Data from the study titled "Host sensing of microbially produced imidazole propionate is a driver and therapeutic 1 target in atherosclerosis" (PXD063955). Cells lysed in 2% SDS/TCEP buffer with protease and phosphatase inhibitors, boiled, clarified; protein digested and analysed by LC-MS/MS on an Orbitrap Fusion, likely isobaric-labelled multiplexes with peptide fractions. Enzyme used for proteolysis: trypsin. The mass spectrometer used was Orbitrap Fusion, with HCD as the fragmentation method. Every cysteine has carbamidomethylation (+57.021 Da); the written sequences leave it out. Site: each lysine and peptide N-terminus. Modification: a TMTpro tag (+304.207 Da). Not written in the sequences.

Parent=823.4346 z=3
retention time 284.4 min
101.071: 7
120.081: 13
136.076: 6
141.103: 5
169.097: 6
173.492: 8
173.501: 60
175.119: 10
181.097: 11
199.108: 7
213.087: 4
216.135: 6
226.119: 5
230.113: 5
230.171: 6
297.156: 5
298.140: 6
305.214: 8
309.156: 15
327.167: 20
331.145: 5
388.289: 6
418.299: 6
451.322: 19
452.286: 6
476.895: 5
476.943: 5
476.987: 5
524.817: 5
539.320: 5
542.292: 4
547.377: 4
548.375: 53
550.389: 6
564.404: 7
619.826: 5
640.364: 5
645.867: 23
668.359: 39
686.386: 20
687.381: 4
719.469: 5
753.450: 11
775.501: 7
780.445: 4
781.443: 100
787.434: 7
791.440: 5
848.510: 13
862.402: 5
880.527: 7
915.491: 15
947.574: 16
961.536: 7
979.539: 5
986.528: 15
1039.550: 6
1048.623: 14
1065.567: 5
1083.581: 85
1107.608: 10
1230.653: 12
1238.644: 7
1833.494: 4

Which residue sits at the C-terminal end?
Arginine, written R.

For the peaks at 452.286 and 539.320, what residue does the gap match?
Gap of 87.034 observed, consistent with residue mass 87.032 for serine (S).

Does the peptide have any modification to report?
Nope.

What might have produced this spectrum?
#1 FSELPTQMFPAGATPAEITR (confidence 99%)

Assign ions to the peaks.
175.12 y1; 686.39 y6; 787.43 y7; 915.49 y9; 986.53 y10; 1083.58 y11; 542.29 y11 2+; 1230.65 y12; 452.29 b1; 539.32 b2; 668.36 b3; 781.44 b4; 979.54 b6; 1107.61 b7; 1238.64 b8; 1065.57 y11-H2O; 961.54 b6-H2O; 640.36 a3; 753.45 a4; 141.10 PA-CO internal; 169.10 PA internal; 181.10 PT-H2O internal; 199.11 PT internal; 226.12 PAG internal; 230.11 TQ internal; 297.16 PAGA internal; 298.14 PAE internal; 309.16 PTQ-H2O internal; 327.17 PTQ internal; 101.07 immonium Q; 120.08 immonium F; 305.21 tag ion

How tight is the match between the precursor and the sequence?
We calculate m/z 823.4320, so the error is +3.2 ppm.